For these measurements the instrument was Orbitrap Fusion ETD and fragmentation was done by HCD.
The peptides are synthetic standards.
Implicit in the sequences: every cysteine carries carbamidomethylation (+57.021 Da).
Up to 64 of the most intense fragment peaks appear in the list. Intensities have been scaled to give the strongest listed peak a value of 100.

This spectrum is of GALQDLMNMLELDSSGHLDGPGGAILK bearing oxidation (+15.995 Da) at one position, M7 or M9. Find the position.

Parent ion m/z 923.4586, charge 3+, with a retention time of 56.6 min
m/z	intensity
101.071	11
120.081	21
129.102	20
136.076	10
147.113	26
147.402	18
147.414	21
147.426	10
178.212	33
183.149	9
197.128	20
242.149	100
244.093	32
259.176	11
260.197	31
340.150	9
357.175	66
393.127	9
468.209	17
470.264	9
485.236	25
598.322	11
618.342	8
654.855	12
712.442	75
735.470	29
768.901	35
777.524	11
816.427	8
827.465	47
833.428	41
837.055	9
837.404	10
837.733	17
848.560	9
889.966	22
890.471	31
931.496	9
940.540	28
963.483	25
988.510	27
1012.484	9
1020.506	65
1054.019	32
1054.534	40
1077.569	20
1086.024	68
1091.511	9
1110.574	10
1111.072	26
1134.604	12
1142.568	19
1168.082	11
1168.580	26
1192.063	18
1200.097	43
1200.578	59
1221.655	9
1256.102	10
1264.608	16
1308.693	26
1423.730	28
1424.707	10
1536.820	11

With the modification at M9, the peptide reads GALQDLMNM[Oxidation]LELDSSGHLDGPGGAILK. Modification at M9 explains y19++ at 963.483 and y20++ at 1020.506; modification at M7 does not.

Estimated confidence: 0.95
Peak identities:
147.11  y1
260.20  y2
712.44  y8
827.47  y9
940.54  y10
1134.60  y12
1221.66  y13
1308.69  y14
654.86  y14++
1423.73  y15
1536.82  y16
768.90  y16++
833.43  y17++
889.97  y18++
963.48  y19++
1020.51  y20++
1086.02  y21++
1142.57  y22++
1200.10  y23++
242.15  b3
485.24  b5
598.32  b6
129.10  y1-H2O
931.50  y19-CH4SO++
988.51  y20-CH4SO++
1054.02  y21-CH4SO++
1110.57  y22-CH4SO++
1168.08  y23-CH4SO++
468.21  b5-NH3
1168.58  b11-CH4SO
101.07  a2
244.09  internal QD
357.18  internal LQD
393.13  internal MNM[Oxidation]
470.26  internal LQDL
890.47  y18++ isotope
1054.53  y21-CH4SO++ isotope
1111.07  y22-CH4SO++ isotope